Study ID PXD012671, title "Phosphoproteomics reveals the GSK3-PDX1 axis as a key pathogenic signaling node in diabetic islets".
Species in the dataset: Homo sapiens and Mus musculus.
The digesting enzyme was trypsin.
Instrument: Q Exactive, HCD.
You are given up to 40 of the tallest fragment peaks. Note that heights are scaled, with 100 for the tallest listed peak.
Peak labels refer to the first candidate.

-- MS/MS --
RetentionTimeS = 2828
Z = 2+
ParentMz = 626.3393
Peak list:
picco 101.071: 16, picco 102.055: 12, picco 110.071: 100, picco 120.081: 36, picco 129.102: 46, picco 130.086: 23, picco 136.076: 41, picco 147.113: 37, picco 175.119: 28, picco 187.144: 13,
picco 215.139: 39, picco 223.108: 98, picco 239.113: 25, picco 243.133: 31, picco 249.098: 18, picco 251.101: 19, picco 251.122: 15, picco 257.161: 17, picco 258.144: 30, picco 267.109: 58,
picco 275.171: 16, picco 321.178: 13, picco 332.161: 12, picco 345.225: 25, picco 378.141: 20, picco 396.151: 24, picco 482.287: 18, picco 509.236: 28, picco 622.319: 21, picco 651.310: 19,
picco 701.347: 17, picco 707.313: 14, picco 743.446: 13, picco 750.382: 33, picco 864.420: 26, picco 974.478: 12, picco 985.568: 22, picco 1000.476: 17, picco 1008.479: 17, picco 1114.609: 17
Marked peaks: y1+ +K (147.113) | y2+ +Q (275.171) | y6+ (743.446) | y8+ +EI (985.568) | y9+ +E (1114.609) | b2+ +HE (267.109) | b3+ +E (396.151) | b4+ +I (509.236) | b5+ +L (622.319) | b6+ +Q (750.382) | b7+ +N (864.420) | y1-H2O+ (129.102) | y1-NH3+ (130.086) | y2-H2O+ (257.161) | y2-NH3+ (258.144) | b2-H2O+ (249.098) | b3-H2O+ (378.141) | a2+ (239.113) | int EI-CO (215.139) | int EI (243.133) | imm. Q (101.071) | imm. E (102.055) | imm. H (110.071)
Best candidate: HEEILQNLQK (0.99)
Precursor mass error: +1.7 ppm
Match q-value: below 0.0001
Observed mass: 1250.664 Da
Stretches of unproven order: none